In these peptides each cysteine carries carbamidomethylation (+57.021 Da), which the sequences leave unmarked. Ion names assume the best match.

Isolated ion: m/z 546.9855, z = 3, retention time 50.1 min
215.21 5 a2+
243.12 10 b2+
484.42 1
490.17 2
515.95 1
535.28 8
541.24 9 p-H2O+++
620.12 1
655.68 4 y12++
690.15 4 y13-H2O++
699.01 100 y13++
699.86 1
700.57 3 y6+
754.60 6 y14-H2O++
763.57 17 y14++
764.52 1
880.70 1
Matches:
- IESADRPGLLVELVK - 0.99
Mods: none
Monoisotopic mass: 1637.9352 Da
Intensity explained: 90%
Cleavages seen: 4 of 14
Observed mass: 1637.935 Da

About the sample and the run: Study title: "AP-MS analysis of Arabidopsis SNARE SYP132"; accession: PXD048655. Organism(s): Arabidopsis thaliana. Conditions of this sample: material: plasma membrane fraction, GFP-trap co-immunoprecipitate. Digestion protease: trypsin. Measured on LTQ Orbitrap Elite (CID). Fragment masses are of low resolution, good to about 0.5 m/z.